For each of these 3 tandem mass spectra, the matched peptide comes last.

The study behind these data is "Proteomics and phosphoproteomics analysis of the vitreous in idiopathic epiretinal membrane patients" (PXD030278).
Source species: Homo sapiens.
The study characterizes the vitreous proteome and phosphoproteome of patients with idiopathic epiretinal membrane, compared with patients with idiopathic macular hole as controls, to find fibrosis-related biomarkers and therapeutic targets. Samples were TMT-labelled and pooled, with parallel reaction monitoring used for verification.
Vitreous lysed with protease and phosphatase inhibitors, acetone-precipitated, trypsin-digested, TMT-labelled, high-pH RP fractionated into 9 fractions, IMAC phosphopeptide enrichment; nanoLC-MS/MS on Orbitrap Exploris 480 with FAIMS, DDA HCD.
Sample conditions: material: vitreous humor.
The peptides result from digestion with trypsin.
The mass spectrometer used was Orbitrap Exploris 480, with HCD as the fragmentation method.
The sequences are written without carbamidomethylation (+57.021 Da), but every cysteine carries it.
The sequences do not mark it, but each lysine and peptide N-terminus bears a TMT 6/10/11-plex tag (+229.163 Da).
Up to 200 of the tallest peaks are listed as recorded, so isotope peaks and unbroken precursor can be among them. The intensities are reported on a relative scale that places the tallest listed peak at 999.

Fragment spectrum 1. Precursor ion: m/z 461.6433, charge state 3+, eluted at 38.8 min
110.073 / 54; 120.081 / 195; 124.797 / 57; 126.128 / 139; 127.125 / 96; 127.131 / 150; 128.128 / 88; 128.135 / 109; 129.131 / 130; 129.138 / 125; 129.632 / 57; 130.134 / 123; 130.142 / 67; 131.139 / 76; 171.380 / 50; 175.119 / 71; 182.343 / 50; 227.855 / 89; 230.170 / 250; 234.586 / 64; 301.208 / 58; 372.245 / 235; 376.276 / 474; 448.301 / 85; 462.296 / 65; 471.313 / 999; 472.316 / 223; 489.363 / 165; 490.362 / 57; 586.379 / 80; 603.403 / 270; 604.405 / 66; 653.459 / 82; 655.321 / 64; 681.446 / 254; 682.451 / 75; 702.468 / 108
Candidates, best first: {"AAVPIVNLK": "firm"}
Modifications: only the fixed ones
Calculated monoisotopic mass: 1381.9063 Da
Error: +1.3 ppm
Neutral mass: 1381.908 Da
Fragment matches:
- reporter, 126.128
- reporter, 127.125
- reporter, 127.131
- reporter, 128.128
- reporter, 128.135
- reporter, 129.131
- reporter, 129.138
- reporter, 130.134
- reporter, 130.142
- reporter, 131.139
- intact tag, 230.170
- b1, 301.208
- b2, 372.245
- y1, 376.276
- b3, 471.313
- b3 13C, 472.316
- y2, 489.363
- y2 13C, 490.362
- y3-NH3, 586.379
- y3, 603.403
- y3 13C, 604.405
- a5, 653.459
- b5, 681.446
- b5 13C, 682.451
- y4, 702.468

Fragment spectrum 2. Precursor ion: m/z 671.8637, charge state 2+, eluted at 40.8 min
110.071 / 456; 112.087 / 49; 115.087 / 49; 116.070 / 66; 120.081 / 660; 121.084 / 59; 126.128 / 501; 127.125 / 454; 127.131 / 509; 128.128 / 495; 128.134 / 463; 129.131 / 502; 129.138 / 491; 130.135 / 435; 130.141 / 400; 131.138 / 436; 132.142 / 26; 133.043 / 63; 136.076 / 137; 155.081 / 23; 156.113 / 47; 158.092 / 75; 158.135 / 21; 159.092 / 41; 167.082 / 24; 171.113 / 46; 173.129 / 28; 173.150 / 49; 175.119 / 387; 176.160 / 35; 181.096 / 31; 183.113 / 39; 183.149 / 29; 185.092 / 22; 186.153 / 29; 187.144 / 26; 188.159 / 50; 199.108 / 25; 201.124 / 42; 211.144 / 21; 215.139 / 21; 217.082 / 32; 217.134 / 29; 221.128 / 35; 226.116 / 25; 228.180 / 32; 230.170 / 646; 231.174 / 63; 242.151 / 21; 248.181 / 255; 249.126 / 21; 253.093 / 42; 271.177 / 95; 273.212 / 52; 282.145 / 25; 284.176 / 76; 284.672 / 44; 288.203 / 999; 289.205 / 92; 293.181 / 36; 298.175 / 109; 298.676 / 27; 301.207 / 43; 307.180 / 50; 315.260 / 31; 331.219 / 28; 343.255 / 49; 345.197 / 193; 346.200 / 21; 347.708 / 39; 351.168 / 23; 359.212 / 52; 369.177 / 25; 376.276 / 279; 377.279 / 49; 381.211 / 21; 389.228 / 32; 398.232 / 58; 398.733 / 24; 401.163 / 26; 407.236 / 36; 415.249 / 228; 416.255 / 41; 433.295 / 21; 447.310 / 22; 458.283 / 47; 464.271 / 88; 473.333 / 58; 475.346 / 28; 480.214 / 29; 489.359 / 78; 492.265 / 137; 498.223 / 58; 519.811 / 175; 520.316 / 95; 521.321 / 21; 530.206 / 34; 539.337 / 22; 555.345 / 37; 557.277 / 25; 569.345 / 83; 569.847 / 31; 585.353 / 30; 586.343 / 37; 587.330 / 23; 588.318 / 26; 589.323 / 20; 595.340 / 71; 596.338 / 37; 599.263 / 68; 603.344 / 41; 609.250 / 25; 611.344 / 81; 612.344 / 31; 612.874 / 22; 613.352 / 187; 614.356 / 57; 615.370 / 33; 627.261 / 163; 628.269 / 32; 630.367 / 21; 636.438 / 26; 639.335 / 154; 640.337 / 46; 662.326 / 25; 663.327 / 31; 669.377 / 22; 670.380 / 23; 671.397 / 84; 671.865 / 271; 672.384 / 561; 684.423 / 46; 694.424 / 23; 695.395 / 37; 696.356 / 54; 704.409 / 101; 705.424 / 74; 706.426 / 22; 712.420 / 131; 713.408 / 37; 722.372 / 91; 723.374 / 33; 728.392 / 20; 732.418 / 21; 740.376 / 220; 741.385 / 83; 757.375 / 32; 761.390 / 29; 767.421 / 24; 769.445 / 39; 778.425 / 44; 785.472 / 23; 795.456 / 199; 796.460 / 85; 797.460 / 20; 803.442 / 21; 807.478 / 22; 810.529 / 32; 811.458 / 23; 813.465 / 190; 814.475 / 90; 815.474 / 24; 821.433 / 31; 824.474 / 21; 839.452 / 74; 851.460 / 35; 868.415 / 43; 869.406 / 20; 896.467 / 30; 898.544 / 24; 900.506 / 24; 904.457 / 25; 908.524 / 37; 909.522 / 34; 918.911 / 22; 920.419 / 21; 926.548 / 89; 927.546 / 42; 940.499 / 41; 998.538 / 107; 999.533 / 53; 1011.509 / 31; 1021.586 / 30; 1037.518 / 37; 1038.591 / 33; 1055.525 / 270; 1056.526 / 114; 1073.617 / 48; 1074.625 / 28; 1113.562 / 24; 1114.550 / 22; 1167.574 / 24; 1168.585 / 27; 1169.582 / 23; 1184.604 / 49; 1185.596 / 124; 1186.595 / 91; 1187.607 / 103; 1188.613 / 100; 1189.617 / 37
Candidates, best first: {"DFFTVTDLR": "firm"}
Modifications: only the fixed ones
Calculated monoisotopic mass: 1341.7132 Da
Error: -0.2 ppm
Neutral mass: 1341.713 Da
Fragment matches:
- Imm-R-NH3, 112.087
- Imm-F, 120.081
- Imm-F 13C, 121.084
- reporter, 126.128
- reporter, 127.125
- reporter, 127.131
- reporter, 128.128
- reporter, 128.134
- reporter, 129.131
- reporter, 129.138
- reporter, 130.135
- reporter, 130.141
- reporter, 131.138
- reporter 13C, 132.142
- y1-NH3, 158.092
- y1, 175.119
- intact tag, 230.170
- intact tag 13C, 231.174
- y2-NH3, 271.177
- y2, 288.203
- y2 13C, 289.205
- b1, 345.197
- b1 13C, 346.200
- a2, 464.271
- b2, 492.265
- y5, 603.344
- a3, 611.344
- a3 13C, 612.344
- b3, 639.335
- b3 13C, 640.337
- prec++, 671.865
- b4-H2O, 722.372
- b4-H2O 13C, 723.374
- b4, 740.376
- b4 13C, 741.385
- a5, 811.458
- b5-H2O, 821.433
- b5, 839.452
- y7, 851.460
- b6, 940.499
- y8, 998.538
- y8 13C, 999.533
- b7-H2O, 1037.518
- b7, 1055.525
- b7 13C, 1056.526

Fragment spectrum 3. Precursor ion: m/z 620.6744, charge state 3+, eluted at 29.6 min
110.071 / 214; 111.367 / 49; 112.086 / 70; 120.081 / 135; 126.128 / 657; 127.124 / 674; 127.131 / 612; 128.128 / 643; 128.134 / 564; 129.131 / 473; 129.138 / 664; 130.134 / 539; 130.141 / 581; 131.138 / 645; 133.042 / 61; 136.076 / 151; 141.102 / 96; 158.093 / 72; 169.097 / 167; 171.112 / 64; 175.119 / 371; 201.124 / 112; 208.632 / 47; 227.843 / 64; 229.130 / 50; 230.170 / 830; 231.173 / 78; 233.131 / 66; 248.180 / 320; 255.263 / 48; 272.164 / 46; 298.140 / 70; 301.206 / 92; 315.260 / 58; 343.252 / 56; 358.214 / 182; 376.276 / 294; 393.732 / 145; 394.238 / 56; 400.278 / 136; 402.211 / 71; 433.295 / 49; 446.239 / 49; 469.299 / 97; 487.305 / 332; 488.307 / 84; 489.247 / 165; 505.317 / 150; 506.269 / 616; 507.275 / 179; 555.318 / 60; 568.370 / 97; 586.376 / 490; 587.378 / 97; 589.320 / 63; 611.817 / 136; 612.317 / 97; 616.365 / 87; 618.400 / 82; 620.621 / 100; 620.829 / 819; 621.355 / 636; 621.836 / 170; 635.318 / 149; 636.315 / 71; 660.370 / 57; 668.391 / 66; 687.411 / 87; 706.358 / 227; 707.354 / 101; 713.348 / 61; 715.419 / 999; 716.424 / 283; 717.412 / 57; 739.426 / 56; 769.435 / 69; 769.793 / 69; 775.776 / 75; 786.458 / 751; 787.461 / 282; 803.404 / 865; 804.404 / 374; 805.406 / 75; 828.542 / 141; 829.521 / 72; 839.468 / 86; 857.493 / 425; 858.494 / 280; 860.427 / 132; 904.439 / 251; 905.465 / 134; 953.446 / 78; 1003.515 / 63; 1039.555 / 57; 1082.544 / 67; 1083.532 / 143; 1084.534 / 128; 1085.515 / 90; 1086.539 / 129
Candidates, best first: {"AVSVEAAVTPAEPYAR": "firm"}
Modifications: only the fixed ones
Calculated monoisotopic mass: 1858.9992 Da
Error: +1.2 ppm
Neutral mass: 1859.001 Da
Fragment matches:
- Imm-R-NH3, 112.086
- reporter, 126.128
- reporter, 127.124
- reporter, 127.131
- reporter, 128.128
- reporter, 128.134
- reporter, 129.131
- reporter, 129.138
- reporter, 130.134
- reporter, 130.141
- reporter, 131.138
- Imm-Y, 136.076
- internal PA-CO, 141.102
- y1-NH3, 158.093
- internal PA, 169.097
- internal AV, 171.112
- y1, 175.119
- internal VT, 201.124
- y2-NH3, 229.130
- intact tag, 230.170
- intact tag 13C, 231.173
- internal PAE, 298.140
- b1, 301.206
- b2, 400.278
- y7++, 402.211
- b3-H2O, 469.299
- b3, 487.305
- b3 13C, 488.307
- y4-NH3, 489.247
- y4, 506.269
- y4 13C, 507.275
- b4-H2O, 568.370
- b4, 586.376
- b4 13C, 587.378
- y5, 635.318
- y6, 706.358
- b5, 715.419
- b5 13C, 716.424
- b6, 786.458
- b6 13C, 787.461
- y7, 803.404
- y7 13C, 804.404
- y7 13C2, 805.406
- b7-H2O, 839.468
- b7, 857.493
- b7 13C, 858.494
- y8, 904.439
- y9, 1003.515